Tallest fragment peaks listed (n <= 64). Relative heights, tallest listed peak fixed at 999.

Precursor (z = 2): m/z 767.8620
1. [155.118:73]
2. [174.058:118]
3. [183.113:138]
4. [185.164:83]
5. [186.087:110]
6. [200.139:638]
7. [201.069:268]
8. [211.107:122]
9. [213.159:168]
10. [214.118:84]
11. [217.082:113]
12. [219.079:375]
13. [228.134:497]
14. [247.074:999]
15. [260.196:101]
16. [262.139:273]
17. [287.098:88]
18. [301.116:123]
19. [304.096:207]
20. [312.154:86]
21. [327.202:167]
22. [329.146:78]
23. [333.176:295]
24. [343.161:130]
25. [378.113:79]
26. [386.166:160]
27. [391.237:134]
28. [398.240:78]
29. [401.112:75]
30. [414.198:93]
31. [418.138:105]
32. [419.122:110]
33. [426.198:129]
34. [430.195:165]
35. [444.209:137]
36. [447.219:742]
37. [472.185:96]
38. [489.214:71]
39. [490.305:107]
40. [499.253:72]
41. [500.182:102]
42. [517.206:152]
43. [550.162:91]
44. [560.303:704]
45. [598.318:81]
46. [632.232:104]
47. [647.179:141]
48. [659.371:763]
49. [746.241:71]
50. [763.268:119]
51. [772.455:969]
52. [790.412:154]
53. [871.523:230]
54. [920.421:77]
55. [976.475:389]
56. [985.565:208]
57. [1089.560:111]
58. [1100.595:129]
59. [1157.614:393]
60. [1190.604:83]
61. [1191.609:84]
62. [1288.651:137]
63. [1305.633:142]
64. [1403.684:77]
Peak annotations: 185.164 int(VI-CO); 186.087 int(NA); 200.139 int(IN-CO); 213.159 int(VI); 214.118 int(NV); 219.079 a2; 228.134 int(IN); 247.074 b2; 262.139 y2; 287.098 int(GDN); 301.116 int(NAD); 304.096 int(DMG); 327.202 int(NVI); 329.146 int(DNV); 333.176 y3; 378.113 b3; 386.166 int(GDNV); 398.240 int(VINA); 414.198 int(INAD); 418.138 int(MGDN); 419.122 int(DMGD); 430.195 y4-NH3; 447.219 y4; 550.162 b5; 560.303 y5; 647.179 b6-NH3; 659.371 y6; 746.241 b7-NH3; 763.268 b7; 772.455 y7; 871.523 y8; 985.565 y9; 1100.595 y10; 1157.614 y11; 1288.651 y12; 1403.684 y13
Match: MDMGDNVIVINADK
Certainty: 99%
Monoisotopic mass: 1533.7167 Da; Precursor error: -4.7 ppm; Matched intensity: 74%; Bond coverage: 12 of 13; Order not shown by the fragments: D13-K14

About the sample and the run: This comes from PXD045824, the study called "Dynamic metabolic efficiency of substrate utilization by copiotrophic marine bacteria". Organisms in this study: Alteromonas macleodii and Ruegeria pomeroyi DSS-3. Recorded for this sample: strain: DSS-3; material: cells; medium: acetate. Peptides were produced with trypsin as the protease. The instrument was Orbitrap Fusion.